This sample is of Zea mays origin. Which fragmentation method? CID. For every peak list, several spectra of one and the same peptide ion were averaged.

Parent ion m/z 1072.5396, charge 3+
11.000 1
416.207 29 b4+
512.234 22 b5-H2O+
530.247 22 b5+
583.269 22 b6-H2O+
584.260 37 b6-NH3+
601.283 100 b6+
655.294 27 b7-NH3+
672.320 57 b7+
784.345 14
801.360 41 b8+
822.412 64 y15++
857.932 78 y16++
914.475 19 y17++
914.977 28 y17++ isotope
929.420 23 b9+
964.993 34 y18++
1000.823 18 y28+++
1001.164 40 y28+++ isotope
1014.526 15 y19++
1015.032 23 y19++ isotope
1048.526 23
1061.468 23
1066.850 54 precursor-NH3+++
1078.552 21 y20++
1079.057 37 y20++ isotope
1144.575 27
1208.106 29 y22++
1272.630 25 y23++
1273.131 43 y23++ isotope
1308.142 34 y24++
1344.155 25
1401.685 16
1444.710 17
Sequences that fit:
1) SQLSNAAEQMQVTLAPHSFTAFDLALAEPK | 90%
Molecular formula: C142H223N37O46S
Monoisotopic mass: 3214.5969 Da
Matched intensity: 87%
Cleavages seen: 13 of 29
Residues whose order the peaks leave open: S1-Q2, L3-S4, P16-K30